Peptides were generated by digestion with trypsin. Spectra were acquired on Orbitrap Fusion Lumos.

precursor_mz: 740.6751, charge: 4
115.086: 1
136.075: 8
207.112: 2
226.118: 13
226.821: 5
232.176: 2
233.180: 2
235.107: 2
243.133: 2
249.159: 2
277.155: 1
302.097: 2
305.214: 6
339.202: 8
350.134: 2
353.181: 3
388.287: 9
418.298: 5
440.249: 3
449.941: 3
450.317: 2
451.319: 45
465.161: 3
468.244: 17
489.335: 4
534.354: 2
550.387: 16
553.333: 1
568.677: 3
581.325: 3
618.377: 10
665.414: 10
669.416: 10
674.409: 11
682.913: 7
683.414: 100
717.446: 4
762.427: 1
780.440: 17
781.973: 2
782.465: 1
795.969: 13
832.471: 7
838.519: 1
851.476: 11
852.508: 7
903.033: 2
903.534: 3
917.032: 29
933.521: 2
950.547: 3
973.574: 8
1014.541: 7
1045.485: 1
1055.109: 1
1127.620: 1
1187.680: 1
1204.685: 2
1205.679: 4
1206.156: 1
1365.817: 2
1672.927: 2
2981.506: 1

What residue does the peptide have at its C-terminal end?
K, that is, lysine.

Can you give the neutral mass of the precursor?
2958.671 Da [(m/z − 1.00728) × 4].

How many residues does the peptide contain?
Residue count: 18.

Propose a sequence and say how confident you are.
[+304.2071]-LAEVDTK[+304.2071]PQLEIYADDVK[+304.2071], near certain

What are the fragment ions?
imm Y = 136.08; int. YA-28 = 207.11; int. PQ = 226.12; int. YA = 235.11; int. LE = 243.13; int. IY-28 = 249.16; int. IY = 277.16; int. ADD = 302.10; tag ion = 305.21; int. PQL = 339.20; int. YAD = 350.13; b1 = 418.30; y1 = 451.32; int. YADD = 465.16; int. PQLE = 468.24; b2 = 489.34; int. TK[+304.2071] = 534.35; y2 = 550.39; int. PQLEI = 581.33; b3 = 618.38; y3 = 665.41; b7-18^2 = 674.41; b7^2 = 683.41; b4 = 717.45; y4-18 = 762.43; y4 = 780.44; b9^2 = 795.97; b5 = 832.47; y5 = 851.48; b10^2 = 852.51; b11^2 = 917.03; b6 = 933.52; b12^2 = 973.57; y6 = 1014.54; b13^2 = 1055.11; y7 = 1127.62; b7 = 1365.82

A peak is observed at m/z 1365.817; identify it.
That's b7 at m/z 1365.817, in other words the first 7 residues (LAEVDTK), charge 1+.

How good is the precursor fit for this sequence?
Calculated m/z: 740.6757; error: -0.8 ppm.